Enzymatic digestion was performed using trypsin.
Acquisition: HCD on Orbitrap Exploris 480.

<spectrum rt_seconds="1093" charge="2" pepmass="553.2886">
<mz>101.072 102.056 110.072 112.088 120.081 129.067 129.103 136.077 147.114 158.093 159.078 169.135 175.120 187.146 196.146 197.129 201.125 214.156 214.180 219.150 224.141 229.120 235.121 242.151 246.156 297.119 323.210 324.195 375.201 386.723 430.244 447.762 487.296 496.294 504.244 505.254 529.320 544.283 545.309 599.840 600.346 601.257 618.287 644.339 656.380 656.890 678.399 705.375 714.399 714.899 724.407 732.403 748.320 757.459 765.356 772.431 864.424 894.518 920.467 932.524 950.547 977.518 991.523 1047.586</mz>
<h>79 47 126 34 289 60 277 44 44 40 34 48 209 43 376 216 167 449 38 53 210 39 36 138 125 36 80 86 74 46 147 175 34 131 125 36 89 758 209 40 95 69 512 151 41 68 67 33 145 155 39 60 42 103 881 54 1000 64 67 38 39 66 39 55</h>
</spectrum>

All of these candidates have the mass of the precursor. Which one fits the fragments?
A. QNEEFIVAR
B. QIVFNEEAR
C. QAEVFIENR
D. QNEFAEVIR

Candidate B: QIVFNEEAR. Matching the b and y ions to the spectrum gives 3 for A, 9 for B, 2 for C and 2 for D.

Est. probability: 99%
Explained peaks:
864.424	y7
765.356	y6
544.283	precursor-H2O²⁺
618.287	y5
214.156	a2
120.081	Imm-F
224.141	b2-H2O
175.120	y1
242.151	b2
504.244	y4
246.156	y2
324.195	b3-NH3
323.210	b3-H2O
101.072	a1
375.201	y3
601.257	y5-NH3
977.518	y8
102.056	Imm-E
158.093	y1-NH3
112.088	Imm-R-NH3